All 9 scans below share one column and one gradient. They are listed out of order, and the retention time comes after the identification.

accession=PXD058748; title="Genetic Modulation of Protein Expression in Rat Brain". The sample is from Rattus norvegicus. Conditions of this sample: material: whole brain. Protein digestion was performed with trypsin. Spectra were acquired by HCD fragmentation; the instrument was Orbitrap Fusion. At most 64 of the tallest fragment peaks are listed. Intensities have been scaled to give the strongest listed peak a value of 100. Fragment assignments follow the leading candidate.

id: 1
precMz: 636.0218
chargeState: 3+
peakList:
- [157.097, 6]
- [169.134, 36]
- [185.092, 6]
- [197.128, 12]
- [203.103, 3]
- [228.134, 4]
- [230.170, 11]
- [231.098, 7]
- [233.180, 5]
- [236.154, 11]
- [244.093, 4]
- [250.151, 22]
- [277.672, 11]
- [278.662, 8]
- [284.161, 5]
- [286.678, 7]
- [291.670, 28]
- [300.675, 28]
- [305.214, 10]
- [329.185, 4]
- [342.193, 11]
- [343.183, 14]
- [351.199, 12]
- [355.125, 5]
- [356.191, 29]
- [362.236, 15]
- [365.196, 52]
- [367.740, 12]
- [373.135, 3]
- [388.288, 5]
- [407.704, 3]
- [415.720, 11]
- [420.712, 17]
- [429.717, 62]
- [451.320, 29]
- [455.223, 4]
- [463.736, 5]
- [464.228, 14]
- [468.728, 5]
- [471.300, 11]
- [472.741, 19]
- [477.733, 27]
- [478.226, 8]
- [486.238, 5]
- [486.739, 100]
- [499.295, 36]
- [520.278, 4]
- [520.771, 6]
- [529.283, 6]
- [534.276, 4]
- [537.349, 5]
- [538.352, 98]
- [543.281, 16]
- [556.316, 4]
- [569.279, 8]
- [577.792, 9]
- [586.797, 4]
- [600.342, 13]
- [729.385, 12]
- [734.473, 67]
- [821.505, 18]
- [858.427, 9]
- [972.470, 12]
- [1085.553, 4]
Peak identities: 451.320 y1 +K(tmtpro); 538.352 y2 +S; 734.473 y4 +PV; 367.740 y4 2+; 821.505 y5 +S; 362.236 b1 +(tmtpro)-G; 499.295 b2 +H; 250.151 b2 2+; 600.342 b3 +T; 300.675 b3 2+; 729.385 b4 +E; 365.196 b4 2+; 858.427 b5 +E; 429.717 b5 2+; 972.470 b6 +N; 486.739 b6 2+; 1085.553 b7 +L; 543.281 b7 2+; 586.797 b8 2+ +S; 291.670 b3-H2O 2+; 356.191 b4-H2O 2+; 420.712 b5-H2O 2+; 477.733 b6-H2O 2+; 478.226 b6-NH3 2+; 534.276 b7-H2O 2+; 577.792 b8-H2O 2+; 471.300 a2; 157.097 internal-SP-CO; 169.134 internal-PV-CO; 185.092 internal-SP; 197.128 internal-PV; 203.103 internal-TE-CO; 228.134 internal-NL; 231.098 internal-TE; 244.093 internal-EN; 284.161 internal-SPV; 355.125 internal-EEN-H2O; 373.135 internal-EEN; 305.214 intact tag
Best match: (tmtpro)-GHTEENLSPVSK(tmtpro)
Estimated confidence: 99%
RT: 28.9 min

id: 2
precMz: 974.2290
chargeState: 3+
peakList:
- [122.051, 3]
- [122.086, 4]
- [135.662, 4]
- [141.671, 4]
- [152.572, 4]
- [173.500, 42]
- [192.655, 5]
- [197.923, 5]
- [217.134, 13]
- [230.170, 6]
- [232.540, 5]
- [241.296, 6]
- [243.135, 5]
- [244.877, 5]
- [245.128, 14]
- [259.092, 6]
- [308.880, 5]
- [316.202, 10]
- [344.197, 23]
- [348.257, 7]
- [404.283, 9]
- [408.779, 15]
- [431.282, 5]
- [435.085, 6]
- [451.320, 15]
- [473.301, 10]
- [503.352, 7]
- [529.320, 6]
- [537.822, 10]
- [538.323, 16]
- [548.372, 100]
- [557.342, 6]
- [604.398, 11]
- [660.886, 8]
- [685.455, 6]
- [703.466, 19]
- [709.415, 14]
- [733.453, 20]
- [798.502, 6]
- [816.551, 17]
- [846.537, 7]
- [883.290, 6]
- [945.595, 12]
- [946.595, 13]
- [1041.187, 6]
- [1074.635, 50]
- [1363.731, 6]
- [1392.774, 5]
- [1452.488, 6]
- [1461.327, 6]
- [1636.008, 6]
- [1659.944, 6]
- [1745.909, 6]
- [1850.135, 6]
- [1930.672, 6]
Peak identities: 451.320 y1 +K(tmtpro); 548.372 y2 +P; 733.453 y4 +GQ; 846.537 y5 +L; 404.283 b1 +(tmtpro)-V; 503.352 b2 +V; 604.398 b3 +T; 703.466 b4 +V; 816.551 b5 +L; 945.595 b6 +E; 1074.635 b7 +E; 685.455 b4-H2O; 217.134 internal-PF-CO; 243.135 internal-LE; 245.128 internal-PF; 259.092 internal-EE; 344.197 internal-PFV; 946.595 b6 13C
Best match: (tmtpro)-VVTVLEEPFVMVAENILGQPK(tmtpro)
Estimated confidence: 99%
RT: 107.5 min

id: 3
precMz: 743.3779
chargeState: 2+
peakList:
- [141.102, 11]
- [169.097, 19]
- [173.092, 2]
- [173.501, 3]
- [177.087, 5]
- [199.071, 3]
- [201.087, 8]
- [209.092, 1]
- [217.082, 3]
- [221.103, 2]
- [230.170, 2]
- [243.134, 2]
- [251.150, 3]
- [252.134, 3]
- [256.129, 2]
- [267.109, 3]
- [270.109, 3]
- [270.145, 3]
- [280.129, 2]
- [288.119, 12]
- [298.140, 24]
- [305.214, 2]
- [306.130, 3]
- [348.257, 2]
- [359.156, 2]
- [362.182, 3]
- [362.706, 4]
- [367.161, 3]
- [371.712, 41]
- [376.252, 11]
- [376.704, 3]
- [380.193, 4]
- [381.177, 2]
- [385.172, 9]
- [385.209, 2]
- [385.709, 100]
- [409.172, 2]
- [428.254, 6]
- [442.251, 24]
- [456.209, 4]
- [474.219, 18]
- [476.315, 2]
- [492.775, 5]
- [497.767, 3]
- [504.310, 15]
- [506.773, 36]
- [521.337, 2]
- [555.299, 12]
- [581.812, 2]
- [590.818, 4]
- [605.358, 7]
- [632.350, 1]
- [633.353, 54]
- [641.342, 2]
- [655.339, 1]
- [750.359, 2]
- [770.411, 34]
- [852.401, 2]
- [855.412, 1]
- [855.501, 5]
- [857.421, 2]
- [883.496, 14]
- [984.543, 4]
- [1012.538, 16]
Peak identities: 177.087 y2 +SA; 306.130 y3 +E; 474.219 y5 +PA; 376.252 b1 +(tmtpro)-A; 504.310 b2 +Q; 633.353 b3 +E; 770.411 b4 +H; 883.496 b5 +L; 442.251 b5 2+; 1012.538 b6 +E; 506.773 b6 2+; 555.299 b7 2+ +P; 590.818 b8 2+ +A; 655.339 b9 2+ +E; 288.119 y3-H2O; 359.156 y4-H2O; 456.209 y5-H2O; 497.767 b6-H2O 2+; 581.812 b8-H2O 2+; 348.257 a1; 476.315 a2; 605.358 a3; 855.501 a5; 984.543 a6; 141.102 internal-PA-CO; 169.097 internal-PA; 173.092 internal-AE-CO; 199.071 internal-ES-H2O; 201.087 internal-AE; 217.082 internal-ES; 243.134 internal-LE; 251.150 internal-HL; 267.109 internal-EH; 280.129 internal-EPA-H2O; 298.140 internal-EPA; 362.182 internal-EHL-H2O; 380.193 internal-EHL; 385.172 internal-PAES; 305.214 intact tag
Best match: (tmtpro)-AQEHLEPAESA
Estimated confidence: 99%
RT: 22.2 min

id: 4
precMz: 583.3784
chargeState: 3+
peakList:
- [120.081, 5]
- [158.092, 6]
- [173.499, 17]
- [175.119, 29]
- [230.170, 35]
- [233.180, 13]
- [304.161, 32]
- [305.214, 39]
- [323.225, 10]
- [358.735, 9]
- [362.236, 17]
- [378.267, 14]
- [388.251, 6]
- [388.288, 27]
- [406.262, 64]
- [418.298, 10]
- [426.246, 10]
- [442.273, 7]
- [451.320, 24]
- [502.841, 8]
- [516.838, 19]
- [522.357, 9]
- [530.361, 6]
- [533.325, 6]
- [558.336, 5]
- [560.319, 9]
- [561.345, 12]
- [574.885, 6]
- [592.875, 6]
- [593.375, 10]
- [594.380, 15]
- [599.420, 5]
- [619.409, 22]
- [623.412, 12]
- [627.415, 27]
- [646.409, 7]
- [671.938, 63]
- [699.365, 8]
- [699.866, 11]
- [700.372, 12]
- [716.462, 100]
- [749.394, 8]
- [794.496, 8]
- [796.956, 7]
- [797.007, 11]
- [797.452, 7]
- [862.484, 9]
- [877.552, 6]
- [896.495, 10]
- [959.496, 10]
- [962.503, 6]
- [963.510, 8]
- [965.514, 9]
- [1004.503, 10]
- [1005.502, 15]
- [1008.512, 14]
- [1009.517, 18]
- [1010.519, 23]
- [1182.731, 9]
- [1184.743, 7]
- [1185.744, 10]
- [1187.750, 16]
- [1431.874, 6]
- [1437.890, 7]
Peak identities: 451.320 y1 +K(tmtpro); 522.357 y2 +A; 619.409 y3 +P; 716.462 y4 +P; 358.735 y4 2+; 574.885 y5 2+ +K(tmtpro); 623.412 y6 2+ +P; 671.938 y7 2+ +P; 406.262 b1 +(tmtpro)-T; 516.838 b4 2+ +PPK(tmtpro); 378.267 a1; 627.415 internal-PPK(tmtpro); 305.214 intact tag
Best match: (tmtpro)-TPPK(tmtpro)PPAK(tmtpro)
Estimated confidence: 99%
RT: 30.6 min

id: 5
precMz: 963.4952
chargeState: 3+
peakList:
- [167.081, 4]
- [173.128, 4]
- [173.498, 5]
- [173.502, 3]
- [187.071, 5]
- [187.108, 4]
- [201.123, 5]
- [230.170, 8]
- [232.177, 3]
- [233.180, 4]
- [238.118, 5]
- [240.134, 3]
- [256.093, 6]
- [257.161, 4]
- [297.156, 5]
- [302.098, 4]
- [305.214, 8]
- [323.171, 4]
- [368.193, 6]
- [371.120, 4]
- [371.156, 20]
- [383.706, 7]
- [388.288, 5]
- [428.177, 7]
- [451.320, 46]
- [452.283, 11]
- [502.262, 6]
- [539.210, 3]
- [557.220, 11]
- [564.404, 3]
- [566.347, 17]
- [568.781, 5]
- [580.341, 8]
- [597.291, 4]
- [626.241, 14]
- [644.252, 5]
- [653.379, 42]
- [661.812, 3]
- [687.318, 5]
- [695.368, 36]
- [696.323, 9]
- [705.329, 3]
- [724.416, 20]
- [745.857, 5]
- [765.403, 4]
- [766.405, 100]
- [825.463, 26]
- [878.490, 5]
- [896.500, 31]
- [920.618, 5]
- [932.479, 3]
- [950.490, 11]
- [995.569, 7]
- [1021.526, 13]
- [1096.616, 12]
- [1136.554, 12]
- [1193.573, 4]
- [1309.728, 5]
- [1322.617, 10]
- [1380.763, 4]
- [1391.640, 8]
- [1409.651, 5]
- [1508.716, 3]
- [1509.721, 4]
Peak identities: 451.320 y1 +K(tmtpro); 566.347 y2 +D; 653.379 y3 +S; 724.416 y4 +A; 825.463 y5 +T; 896.500 y6 +A; 995.569 y7 +V; 1096.616 y8 +T; 1309.728 y11 +GGV; 1380.763 y12 +A; 452.283 b1 +(tmtpro)-F; 580.341 b2 +Q; 695.368 b3 +D; 766.405 b4 +A; 950.490 b6 +PS; 1021.526 b7 +A; 1136.554 b8 +D; 1193.573 b9 +G; 1322.617 b10 +E; 1409.651 b11 +S; 1508.716 b12 +V; 878.490 y6-H2O; 932.479 b6-H2O; 1391.640 b11-H2O; 173.128 internal-VT-CO; 187.071 internal-DA; 187.108 internal-SV; 201.123 internal-VT; 302.098 internal-DGE; 371.156 internal-DAPS; 428.177 internal-PSADG; 557.220 internal-PSADGE; 305.214 intact tag; 1509.721 b12 13C
Best match: (tmtpro)-FQDAPSADGESVAGGVTVATASDK(tmtpro)
Estimated confidence: 99%
RT: 64.8 min

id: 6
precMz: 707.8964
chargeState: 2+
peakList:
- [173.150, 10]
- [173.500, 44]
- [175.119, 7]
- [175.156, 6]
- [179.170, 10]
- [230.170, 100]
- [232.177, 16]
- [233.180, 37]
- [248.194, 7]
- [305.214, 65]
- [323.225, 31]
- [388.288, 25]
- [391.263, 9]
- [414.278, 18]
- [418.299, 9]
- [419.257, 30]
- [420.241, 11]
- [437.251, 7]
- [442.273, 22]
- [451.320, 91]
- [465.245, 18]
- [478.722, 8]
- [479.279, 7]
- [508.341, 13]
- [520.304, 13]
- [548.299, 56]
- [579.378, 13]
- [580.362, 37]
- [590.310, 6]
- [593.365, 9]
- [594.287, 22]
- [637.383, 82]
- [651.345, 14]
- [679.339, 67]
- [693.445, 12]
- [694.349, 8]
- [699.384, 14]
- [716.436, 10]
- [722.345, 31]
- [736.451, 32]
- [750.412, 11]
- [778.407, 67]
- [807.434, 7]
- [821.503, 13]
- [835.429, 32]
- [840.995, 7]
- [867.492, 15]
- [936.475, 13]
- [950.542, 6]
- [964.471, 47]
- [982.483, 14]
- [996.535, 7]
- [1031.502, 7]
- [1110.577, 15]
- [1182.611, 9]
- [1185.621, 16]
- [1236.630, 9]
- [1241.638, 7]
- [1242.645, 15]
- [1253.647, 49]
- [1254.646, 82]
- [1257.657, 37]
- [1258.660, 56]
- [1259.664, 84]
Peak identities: 451.320 y1 +K(tmtpro); 580.362 y2 +E; 637.383 y3 +G; 736.451 y4 +V; 867.492 y5 +M; 996.535 y6 +E; 419.257 b1 +(tmtpro)-N; 548.299 b2 +E; 679.339 b3 +M; 778.407 b4 +V; 835.429 b5 +G; 964.471 b6 +E; 391.263 a1; 520.304 a2; 651.345 a3; 750.412 a4; 807.434 a5; 936.475 a6; 699.384 precursor-NH3 2+; 305.214 intact tag
Best match: (tmtpro)-NEMVGEK(tmtpro)
Estimated confidence: 99%
RT: 27.9 min

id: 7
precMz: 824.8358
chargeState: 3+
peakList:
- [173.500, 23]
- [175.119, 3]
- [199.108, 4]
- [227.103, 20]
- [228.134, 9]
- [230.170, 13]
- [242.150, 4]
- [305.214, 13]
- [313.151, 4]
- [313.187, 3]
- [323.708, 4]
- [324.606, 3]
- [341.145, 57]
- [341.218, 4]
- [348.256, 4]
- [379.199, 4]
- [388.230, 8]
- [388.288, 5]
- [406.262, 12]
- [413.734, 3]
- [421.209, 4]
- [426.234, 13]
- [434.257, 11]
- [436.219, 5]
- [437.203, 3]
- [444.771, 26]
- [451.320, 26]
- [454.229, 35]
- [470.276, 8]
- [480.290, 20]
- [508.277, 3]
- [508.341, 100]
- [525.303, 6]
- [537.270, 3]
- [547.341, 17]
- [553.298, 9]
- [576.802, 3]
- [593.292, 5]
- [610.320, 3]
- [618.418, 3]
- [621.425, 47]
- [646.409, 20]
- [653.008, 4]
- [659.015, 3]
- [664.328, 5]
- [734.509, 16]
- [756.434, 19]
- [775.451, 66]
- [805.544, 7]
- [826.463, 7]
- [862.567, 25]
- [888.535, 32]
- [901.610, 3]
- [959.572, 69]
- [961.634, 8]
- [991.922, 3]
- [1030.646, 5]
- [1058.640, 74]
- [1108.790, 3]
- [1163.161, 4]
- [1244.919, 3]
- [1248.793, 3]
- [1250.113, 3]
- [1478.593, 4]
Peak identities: 451.320 y1 +K(tmtpro); 508.341 y2 +G; 621.425 y3 +L; 734.509 y4 +I; 805.544 y5 +A; 862.567 y6 +G; 961.634 y7 +V; 434.257 b1 +(tmtpro)-E; 547.341 b2 +L; 646.409 b3 +V; 775.451 b4 +E; 888.535 b5 +I; 959.572 b6 +A; 1058.640 b7 +V; 406.262 a1; 618.418 a3; 1030.646 a7; 199.108 internal-PE-CO; 227.103 internal-PE; 228.134 internal-NL; 242.150 internal-GAI; 341.145 internal-PEN; 341.218 internal-LVGA; 454.229 internal-PENL; 553.298 internal-PENLV; 610.320 internal-PENLVG; 305.214 intact tag
Best match: (tmtpro)-ELVEIAVPENLVGAILGK(tmtpro)
Estimated confidence: 99%
RT: 102.5 min

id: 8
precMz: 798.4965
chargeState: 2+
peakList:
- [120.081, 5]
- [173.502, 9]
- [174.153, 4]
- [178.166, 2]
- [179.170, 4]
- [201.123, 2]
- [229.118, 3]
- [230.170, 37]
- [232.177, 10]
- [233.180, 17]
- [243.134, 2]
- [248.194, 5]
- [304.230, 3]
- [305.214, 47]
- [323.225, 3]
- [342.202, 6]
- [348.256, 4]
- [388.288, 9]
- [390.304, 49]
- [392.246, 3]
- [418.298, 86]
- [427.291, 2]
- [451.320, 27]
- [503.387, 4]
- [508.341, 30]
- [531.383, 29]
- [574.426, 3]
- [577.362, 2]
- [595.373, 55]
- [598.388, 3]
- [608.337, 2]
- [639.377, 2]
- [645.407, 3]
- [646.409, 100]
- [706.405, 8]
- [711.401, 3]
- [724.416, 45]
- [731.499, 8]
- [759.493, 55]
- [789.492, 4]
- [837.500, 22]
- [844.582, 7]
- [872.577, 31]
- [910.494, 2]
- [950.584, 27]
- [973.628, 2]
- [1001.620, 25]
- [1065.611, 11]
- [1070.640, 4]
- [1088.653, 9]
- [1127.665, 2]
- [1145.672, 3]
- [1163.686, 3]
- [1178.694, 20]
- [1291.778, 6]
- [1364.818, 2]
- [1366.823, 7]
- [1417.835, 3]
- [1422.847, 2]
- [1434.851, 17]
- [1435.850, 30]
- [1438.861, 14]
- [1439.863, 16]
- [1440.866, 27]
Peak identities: 451.320 y1 +K(tmtpro); 508.341 y2 +G; 595.373 y3 +S; 724.416 y4 +E; 837.500 y5 +I; 950.584 y6 +L; 1065.611 y7 +D; 1178.694 y8 +L; 418.298 b1 +(tmtpro)-I; 531.383 b2 +L; 646.409 b3 +D; 759.493 b4 +L; 872.577 b5 +I; 1001.620 b6 +E; 1088.653 b7 +S; 1145.672 b8 +G; 577.362 y3-H2O; 706.405 y4-H2O; 1070.640 b7-H2O; 1127.665 b8-H2O; 390.304 a1; 503.387 a2; 731.499 a4; 844.582 a5; 973.628 a6; 789.492 precursor-H2O 2+; 201.123 internal-LD-CO; 229.118 internal-LD; 243.134 internal-IE; 342.202 internal-LDL; 305.214 intact tag
Best match: (tmtpro)-ILDLIESGK(tmtpro)
Estimated confidence: 99%
RT: 94.7 min

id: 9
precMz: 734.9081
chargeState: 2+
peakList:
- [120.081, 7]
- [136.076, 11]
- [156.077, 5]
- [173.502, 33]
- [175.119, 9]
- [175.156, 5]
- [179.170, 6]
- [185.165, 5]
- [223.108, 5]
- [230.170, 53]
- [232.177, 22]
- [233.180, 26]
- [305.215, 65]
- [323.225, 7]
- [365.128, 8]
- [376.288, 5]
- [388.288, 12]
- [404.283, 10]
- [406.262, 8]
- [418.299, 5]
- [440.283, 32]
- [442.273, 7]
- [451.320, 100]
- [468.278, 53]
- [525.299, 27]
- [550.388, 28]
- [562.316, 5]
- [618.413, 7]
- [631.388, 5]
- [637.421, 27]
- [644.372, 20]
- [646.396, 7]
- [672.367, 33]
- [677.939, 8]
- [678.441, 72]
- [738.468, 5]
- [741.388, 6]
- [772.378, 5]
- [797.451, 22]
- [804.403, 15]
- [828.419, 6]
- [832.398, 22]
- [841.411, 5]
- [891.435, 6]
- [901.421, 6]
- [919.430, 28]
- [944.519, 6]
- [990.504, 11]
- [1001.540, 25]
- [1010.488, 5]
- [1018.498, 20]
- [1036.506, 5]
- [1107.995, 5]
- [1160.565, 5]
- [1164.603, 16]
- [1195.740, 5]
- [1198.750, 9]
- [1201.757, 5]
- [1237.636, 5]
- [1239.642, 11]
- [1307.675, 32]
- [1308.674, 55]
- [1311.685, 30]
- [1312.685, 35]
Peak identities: 451.320 y1 +K(tmtpro); 550.388 y2 +V; 637.421 y3 +S; 797.451 y4 +C(cam); 944.519 y5 +F; 1001.540 y6 +G; 468.278 b1 +(tmtpro)-Y; 525.299 b2 +G; 672.367 b3 +F; 832.398 b4 +C(cam); 919.430 b5 +S; 1018.498 b6 +V; 901.421 b5-H2O; 440.283 a1; 644.372 a3; 804.403 a4; 891.435 a5; 990.504 a6; 365.128 internal-GFC(cam); 120.081 imm F; 136.076 imm Y; 305.215 intact tag
Best match: (tmtpro)-YGFC(cam)SVK(tmtpro)
Estimated confidence: 99%
RT: 49.9 min